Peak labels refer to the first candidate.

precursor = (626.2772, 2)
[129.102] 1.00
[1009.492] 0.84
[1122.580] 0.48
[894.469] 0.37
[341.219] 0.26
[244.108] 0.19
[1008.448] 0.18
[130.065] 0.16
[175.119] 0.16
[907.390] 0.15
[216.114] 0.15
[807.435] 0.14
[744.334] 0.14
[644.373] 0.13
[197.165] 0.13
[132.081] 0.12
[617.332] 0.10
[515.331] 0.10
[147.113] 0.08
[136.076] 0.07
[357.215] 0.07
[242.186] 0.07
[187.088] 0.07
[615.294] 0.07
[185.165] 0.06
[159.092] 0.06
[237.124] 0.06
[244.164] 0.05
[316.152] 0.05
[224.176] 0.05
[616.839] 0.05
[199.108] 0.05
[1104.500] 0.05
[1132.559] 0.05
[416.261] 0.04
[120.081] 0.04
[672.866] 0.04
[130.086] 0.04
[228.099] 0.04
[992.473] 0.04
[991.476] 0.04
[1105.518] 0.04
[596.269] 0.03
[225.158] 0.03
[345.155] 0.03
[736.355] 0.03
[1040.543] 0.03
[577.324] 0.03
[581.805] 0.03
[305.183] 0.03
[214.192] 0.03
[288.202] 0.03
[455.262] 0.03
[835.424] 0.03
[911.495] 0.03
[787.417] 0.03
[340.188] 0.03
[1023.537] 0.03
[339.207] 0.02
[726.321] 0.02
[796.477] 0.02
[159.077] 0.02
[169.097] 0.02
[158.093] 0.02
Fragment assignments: 147.113: y1 +K | 244.164: y2 +P | 341.219: y3 +P | 455.262: y4 +N | 615.294: y5 +C[+57.0215] | 744.334: y6 +E | 907.390: y7 +Y | 1008.448: y8 +T | 244.108: b2 +GW | 345.155: b3 +T | 129.102: y1-H2O | 130.086: y1-NH3 | 726.321: y6-H2O | 216.114: a2 | 136.076: immonium Y | 159.092: immonium W
Peptide candidates:
- GWTYEC[+57.0215]NPPK - confident, 99%
Mods: carbamidomethylation on C6 | Calculated mass: 1250.5390 Da | Share of listed intensity explained: 38% | Cleavages seen: 8 of 9 | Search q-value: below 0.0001 | Residues the ladder does not order: G1-W2

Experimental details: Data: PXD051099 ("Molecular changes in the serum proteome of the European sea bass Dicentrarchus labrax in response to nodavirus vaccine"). Species of origin: Dicentrarchus labrax. Conditions of this sample: material: blood serum. The peptides result from digestion with trypsin. The spectra were recorded on Orbitrap Exploris 480.